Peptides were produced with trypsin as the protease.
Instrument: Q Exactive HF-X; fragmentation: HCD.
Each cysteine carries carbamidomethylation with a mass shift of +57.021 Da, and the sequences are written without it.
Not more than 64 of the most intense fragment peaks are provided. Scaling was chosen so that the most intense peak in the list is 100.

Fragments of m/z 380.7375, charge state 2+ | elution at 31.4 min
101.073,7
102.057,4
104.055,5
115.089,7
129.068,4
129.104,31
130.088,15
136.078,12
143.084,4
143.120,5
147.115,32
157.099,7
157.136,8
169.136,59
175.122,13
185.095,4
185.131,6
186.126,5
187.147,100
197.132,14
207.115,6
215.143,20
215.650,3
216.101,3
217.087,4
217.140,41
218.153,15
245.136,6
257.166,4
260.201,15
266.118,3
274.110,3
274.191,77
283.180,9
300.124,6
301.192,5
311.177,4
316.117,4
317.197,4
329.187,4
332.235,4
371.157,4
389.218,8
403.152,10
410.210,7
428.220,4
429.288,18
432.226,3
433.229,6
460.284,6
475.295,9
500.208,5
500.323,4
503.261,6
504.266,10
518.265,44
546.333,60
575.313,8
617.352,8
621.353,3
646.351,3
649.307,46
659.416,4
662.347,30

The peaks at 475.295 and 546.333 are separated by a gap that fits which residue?
Here the gap is 71.038, a match for alanine (A) with its residue mass of 71.037.

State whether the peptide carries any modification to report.
No modifications to list.

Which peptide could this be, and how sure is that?
1. TLAGSIAK (confidence 98%)

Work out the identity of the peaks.
y1-H2O = 129.104, y1-NH3 = 130.088, y1 = 147.115, a2 = 187.147, b2-H2O = 197.132, b2 = 215.143, int AGS = 216.101, y2 = 218.153, int LAGS = 329.187, y5 = 475.295, y6 = 546.333, y7 = 659.416

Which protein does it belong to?
GTP-binding protein (CNY62_11355, A0A1D2LCW5, Brochothrix thermosphacta), residues 270 to 277; the same sequence is also encoded elsewhere (other genes: 1).

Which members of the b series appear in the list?
b2.

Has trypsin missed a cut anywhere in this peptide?
None.

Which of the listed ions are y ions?
y1, y2, y5, y6 and y7.